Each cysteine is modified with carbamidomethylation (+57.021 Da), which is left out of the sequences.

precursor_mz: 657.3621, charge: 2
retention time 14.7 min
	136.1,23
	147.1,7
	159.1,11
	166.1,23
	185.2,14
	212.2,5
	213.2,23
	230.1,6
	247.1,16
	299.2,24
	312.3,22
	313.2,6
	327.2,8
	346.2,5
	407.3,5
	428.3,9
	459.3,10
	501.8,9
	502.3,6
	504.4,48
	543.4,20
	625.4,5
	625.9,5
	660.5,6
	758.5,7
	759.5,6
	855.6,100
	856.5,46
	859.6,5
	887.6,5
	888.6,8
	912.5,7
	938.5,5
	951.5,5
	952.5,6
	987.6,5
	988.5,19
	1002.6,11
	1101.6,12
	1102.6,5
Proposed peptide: IVVM(+15.99)PSGAPGEIK
Conf.: high
Modified residues: oxidation on M4; Explained intensity: 54%; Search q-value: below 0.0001; Source protein: Elongation factor 1-alpha (tuf, A9A3J8); Residues: 264-276; Organism: Nitrosopumilus maritimus; Order taken from the database: I1-V2, S6-A8, P9-I12
Peak identities: 147.1 = y1+, 543.4 = y5+, 758.5 = y8+, 855.6 = y9+, 1002.6 = y10+, 501.8 = y10++, 1101.6 = y11+, 213.2 = b2+, 312.3 = b3+, 459.3 = b4+, 327.2 = y7-H2O++, 625.4 = b6-H2O+, 185.2 = a2+, 428.3 = y4-H2O+ or y9++, 856.5 = y9+ iso1, 1102.6 = y11+ iso1

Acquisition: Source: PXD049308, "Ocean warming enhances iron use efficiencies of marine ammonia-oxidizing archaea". Origin (species): Nitrosopumilus maritimus SCM1. Sample details: strain: SCM1; material: whole cells; medium: trace metal clean medium with 1 mM ammonia. Enzyme: trypsin. The mass spectrometer was Orbitrap Fusion. The fragment scans are low resolution (about ±0.5 m/z).